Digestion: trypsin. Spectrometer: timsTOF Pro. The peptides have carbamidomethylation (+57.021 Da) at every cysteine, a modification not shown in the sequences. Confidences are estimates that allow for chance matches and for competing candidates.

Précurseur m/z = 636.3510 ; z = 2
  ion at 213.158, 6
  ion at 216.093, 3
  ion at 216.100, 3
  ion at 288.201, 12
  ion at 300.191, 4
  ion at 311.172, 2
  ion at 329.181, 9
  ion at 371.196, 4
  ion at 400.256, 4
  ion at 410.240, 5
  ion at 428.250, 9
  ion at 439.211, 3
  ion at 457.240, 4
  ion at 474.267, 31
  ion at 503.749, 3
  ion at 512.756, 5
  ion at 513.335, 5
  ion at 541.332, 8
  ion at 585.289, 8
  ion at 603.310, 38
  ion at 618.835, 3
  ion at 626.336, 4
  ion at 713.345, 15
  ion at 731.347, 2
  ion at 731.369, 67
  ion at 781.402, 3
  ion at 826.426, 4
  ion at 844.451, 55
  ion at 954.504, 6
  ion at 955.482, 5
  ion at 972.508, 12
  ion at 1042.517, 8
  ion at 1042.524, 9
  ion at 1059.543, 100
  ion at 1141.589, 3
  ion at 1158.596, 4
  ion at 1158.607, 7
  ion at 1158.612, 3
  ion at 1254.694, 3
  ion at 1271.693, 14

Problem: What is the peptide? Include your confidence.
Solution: LVSQLQEGEIR (firm)

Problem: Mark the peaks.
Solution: 1059.54 y9, 731.37 y6, 844.45 y7, 603.31 y5, 474.27 y4, 1271.69 parent, 288.20 y2, 972.51 y8, 428.25 b4, 329.18 internal-SQL, 585.29 y5-H2O, 541.33 b5, 1042.52 y9-NH3, 954.50 y8-H2O, 213.16 b2, 410.24 b4-H2O, 513.34 a5, 955.48 y8-NH3, 300.19 b3, 400.26 a4, 457.24 y4-NH3, 1141.59 y10-NH3, 781.40 b7-NH3, 1158.61 y10, 216.10 internal-SQ, 311.17 internal-SQL-H2O

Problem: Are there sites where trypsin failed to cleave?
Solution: No missed cleavages.

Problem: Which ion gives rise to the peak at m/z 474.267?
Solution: You are looking at y4 at m/z 474.267, which corresponds to the last 4 residues (GEIR), charge 1+.

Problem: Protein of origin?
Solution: 30S ribosomal protein S1 (CCNA_03702, A0A0H3CCW5), residues 195 to 205.